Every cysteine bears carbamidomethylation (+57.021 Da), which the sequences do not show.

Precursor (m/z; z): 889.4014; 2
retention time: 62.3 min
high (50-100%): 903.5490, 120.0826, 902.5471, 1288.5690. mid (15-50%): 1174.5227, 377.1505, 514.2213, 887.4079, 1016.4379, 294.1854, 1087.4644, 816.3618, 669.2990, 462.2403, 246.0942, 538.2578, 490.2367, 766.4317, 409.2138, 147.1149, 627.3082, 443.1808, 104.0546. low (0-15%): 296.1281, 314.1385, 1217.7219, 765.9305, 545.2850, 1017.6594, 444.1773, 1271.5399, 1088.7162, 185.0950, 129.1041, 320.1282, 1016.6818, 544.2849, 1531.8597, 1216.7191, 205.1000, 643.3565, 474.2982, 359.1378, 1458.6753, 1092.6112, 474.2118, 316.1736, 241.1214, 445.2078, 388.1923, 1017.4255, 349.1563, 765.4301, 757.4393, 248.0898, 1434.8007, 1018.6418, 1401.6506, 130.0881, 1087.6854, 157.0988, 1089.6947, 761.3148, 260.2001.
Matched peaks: y1 +K (147.11); y2 +F (294.19); y3 +D (409.21); y4 +E (538.26); y5 +M (669.30); y7 +AF (887.41); y10 +SAE (1174.52); y11 +N (1288.57); y12 +L (1401.65); y13 +G (1458.68); b3 +GDF (320.13); b4 +G (377.15); b5 +L (490.24); y1-H2O (129.10); y1-NH3 (130.09); y11-NH3 (1271.54); b4-H2O (359.14); a4 (349.16); a5 (462.24); FG internal (205.10); immonium M (104.05); immonium F (120.08)
Candidates:
#1 GDFGLNSAEAFMEDFK	99%
Modified residues: none
Calculated mass: 1776.7665 Da
Explained intensity: 42%
Observed mass: 1776.788 Da

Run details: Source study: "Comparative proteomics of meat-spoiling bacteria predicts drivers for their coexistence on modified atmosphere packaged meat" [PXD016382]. Sample conditions: material: bacterial cells; medium: meat simulation medium; time: exponential growth phase. The protease here was trypsin. Fragmentation by HCD; spectra measured on Q Exactive HF-X.